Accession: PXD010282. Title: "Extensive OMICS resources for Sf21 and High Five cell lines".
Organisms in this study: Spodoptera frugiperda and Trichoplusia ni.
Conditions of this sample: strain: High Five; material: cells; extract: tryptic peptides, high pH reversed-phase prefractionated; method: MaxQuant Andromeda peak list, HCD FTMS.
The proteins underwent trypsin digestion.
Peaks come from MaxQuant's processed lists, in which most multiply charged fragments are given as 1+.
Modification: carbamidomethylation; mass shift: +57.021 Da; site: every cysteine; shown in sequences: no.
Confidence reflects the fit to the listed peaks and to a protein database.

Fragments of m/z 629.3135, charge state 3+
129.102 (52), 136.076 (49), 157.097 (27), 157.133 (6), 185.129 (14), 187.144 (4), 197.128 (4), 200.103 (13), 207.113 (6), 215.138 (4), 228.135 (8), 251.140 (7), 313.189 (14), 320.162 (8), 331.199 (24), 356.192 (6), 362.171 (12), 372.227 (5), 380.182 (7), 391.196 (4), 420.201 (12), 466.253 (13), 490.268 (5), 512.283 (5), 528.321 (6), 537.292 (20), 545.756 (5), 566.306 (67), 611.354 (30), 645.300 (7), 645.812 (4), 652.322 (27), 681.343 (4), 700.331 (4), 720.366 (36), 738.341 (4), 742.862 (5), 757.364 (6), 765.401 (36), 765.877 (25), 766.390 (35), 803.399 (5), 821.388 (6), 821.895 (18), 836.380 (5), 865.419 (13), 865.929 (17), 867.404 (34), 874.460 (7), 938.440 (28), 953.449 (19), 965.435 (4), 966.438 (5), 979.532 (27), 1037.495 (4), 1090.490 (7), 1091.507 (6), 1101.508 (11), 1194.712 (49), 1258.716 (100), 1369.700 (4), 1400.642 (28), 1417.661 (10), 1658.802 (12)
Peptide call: [Carbamyl]-LAQLQAQHGGTGDPNHAK
Conf.: 80%
Alternatives: none in contention
Annotated peaks: y5 (566.306), a1 (129.102), b14-17 (1400.642), b1 (157.097), y15^2 (765.877), y10 (953.449), int. AQL (313.189), y17^2 (865.419), y8^2 (420.201), y16 (1658.802), b14 (1417.661), b2 (228.135), y11 (1090.490), y13^2 (645.300), b15-18^2 (757.364), y8-18 (821.388), b3 (356.192), y11^2 (545.756), y7 (738.341), b14-18^2 (700.331), y6 (681.343)